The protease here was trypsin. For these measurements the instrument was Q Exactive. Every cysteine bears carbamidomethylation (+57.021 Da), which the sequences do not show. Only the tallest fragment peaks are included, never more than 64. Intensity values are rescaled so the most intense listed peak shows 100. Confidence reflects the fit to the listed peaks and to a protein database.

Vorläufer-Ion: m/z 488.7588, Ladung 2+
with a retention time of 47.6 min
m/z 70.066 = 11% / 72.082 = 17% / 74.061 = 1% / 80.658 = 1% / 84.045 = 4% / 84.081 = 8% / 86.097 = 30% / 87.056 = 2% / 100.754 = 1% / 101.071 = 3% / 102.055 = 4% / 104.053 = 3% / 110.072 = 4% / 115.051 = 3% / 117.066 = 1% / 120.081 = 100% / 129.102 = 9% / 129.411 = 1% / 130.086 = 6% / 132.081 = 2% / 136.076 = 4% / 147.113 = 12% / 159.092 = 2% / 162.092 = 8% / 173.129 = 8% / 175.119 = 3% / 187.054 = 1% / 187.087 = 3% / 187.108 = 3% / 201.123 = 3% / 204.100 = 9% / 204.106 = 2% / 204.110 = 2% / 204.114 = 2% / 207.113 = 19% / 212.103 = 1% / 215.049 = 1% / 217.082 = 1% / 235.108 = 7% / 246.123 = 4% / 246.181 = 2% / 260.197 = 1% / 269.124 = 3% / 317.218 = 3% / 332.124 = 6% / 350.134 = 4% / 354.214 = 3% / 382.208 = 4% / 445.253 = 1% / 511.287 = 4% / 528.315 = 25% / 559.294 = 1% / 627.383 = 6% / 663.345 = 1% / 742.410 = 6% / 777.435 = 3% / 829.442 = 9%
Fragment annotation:
y1	147.113
y2	260.197
y3	317.218
y5	528.315
y6	627.383
y7	742.410
y8	829.442
b2	235.108
b3	350.134
y1-H2O	129.102
y1-NH3	130.086
y5-NH3	511.287
b3-H2O	332.124
a2	207.113
internal PN	212.103
internal PNG	269.124
internal PNGL	382.208
immonium P	70.066
immonium V	72.082
immonium K-NH3	84.081
immonium L/I	86.097
immonium N	87.056
immonium F	120.081
Putative peptide: FSDVPNGLK
ID confidence: very high
Modifications: none; Elemental formula: C44H69N11O14; Calculated monoisotopic mass: 975.5025 Da; Precursor error: +0.5 ppm; Matched intensity: 75%; Bonds covered: 7 of 8; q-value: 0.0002; Protein match: Fucoxanthin-chlorophyll a-c binding protein B, chloroplastic (FCPB, A0A1Q9DYD9); Observed mass: 975.503 Da